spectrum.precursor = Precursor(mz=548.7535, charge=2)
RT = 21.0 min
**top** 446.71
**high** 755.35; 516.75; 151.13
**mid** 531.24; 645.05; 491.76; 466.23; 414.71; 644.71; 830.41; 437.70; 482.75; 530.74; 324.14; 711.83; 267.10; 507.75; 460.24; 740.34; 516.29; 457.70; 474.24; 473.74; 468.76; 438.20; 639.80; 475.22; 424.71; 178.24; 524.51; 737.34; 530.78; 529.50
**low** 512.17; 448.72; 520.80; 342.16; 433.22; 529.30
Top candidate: FGHGRFQTM[Oxidation]
Chance of being right: 0.99
Could also be: nothing close
Mods: oxidation on M9
Formula: C48H69N15O13S
Monoisotopic mass: 1095.4920 Da
Mass error: +0.4 ppm
Share of listed intensity explained: 51%
Cleavages seen: 5 of 8
Measured neutral mass: 1095.492 Da
Peak identities: y2 = 267.10; b3-18 = 324.14; b3 = 342.16; y7-64(2+) = 414.71; y7-18(2+) = 437.70; y7-17(2+) = 438.20; y7(2+) = 446.71; b8(2+) = 466.23; y8(2+) = 475.22; prec-64(2+) = 516.75; y6-18 = 737.34; y6 = 755.35; b7 = 830.41

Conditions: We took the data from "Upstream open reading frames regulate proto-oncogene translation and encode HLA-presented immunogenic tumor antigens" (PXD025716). The biological source of the sample is Homo sapiens. Conditions of this sample: material: CD34-enriched hematopoietic progenitor cells from mobilized blood; clinical group: benign (no hematological malignancy); extract: HLA class I peptides (W6/32 immunoaffinity); method: nano-LC-MS/MS, Orbitrap Fusion Lumos, CID, positive. A protease was not used on the sample before the peptides were measured. Fragmentation = CID.